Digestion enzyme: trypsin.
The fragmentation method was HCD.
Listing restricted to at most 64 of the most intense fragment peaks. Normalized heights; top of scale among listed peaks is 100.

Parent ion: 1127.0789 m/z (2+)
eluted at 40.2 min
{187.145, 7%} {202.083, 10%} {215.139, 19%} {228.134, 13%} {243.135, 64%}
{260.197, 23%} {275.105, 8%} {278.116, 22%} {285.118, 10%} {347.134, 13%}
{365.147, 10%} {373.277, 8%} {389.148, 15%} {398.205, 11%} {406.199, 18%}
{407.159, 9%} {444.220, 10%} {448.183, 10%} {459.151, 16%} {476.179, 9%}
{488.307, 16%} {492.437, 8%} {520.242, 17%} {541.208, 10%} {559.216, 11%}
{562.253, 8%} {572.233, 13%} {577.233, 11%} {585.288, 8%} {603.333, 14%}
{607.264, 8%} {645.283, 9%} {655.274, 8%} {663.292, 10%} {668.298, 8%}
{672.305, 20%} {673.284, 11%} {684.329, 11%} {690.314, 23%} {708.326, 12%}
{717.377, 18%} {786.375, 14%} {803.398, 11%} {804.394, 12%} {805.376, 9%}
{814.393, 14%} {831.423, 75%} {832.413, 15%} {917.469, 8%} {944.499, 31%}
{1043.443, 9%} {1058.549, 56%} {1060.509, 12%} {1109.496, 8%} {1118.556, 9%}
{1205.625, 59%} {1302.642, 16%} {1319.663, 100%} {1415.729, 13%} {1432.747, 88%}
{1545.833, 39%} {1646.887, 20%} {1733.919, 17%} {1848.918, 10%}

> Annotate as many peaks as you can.
260.20 -> y2 | 373.28 -> y3 | 488.31 -> y4 | 603.33 -> y5 | 717.38 -> y6 | 831.42 -> y7 | 944.50 -> y8 | 1058.55 -> y9 | 1205.63 -> y10 | 1319.66 -> y11 | 1432.75 -> y12 | 1545.83 -> y13 | 1646.89 -> y14 | 1733.92 -> y15 | 243.14 -> b2 | 406.20 -> b3 | 520.24 -> b4 | 607.26 -> b5 | 708.33 -> b6 | 814.39 -> y7-NH3 | 1302.64 -> y11-NH3 | 1415.73 -> y12-NH3 | 690.31 -> b6-H2O | 803.40 -> b7-H2O | 917.47 -> b8-NH3 | 215.14 -> a2 | 1118.56 -> p-NH3 2+ | 202.08 -> internal NS | 228.13 -> internal LN | 278.12 -> internal YN | 347.13 -> internal YNS-H2O | 365.15 -> internal YNS | 389.15 -> internal EYN-H2O | 407.16 -> internal EYN | 459.15 -> internal NNDD

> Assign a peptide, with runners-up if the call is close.
IEYNSTLLNFNINNDDILK, firm

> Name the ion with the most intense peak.
You are looking at y11 at m/z 1319.663, which corresponds to the last 11 residues (NFNINNDDILK), charge 1+.

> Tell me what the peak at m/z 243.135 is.
m/z: 243.135 | Ion: b2 | Description: the first 2 residues (IE), charge 1+

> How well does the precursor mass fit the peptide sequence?
Theoretical m/z 1127.0735; mass error +4.8 ppm.

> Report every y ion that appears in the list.
y2, y3, y4, y5, y6, y7, y8, y9, y10, y11, y12, y13, y14 and y15.